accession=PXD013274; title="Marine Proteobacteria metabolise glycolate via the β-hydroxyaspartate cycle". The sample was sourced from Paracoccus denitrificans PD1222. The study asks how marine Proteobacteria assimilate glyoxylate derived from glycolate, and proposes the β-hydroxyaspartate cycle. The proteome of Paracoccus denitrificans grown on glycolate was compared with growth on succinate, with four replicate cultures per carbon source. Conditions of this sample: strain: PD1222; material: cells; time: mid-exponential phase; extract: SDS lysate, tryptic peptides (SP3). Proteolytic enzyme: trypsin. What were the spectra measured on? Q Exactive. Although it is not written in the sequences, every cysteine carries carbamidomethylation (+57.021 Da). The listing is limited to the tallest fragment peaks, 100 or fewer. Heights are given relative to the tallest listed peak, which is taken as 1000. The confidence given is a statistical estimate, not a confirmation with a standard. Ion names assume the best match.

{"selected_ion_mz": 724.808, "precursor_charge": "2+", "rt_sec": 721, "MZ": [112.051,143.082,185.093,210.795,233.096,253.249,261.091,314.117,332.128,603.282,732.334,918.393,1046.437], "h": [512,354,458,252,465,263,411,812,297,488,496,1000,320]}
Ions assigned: {"603.282": "y5", "732.334": "y6", "918.393": "y8", "1046.437": "y9", "261.091": "b2", "332.128": "b3", "314.117": "b3-H2O", "233.096": "a2", "143.082": "internal-AA"}
Best candidate: EMAAQDAEGQQDR
Conf.: 0.99
PTMs: none
Calculated monoisotopic mass: 1447.5998 Da
Intensity explained: 76%
Bonds covered: 6 of 12
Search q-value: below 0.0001
Organism: Paracoccus denitrificans
Observed mass: 1447.601 Da
Stretches of unproven order: E1-M2, D6-A7, G9-R13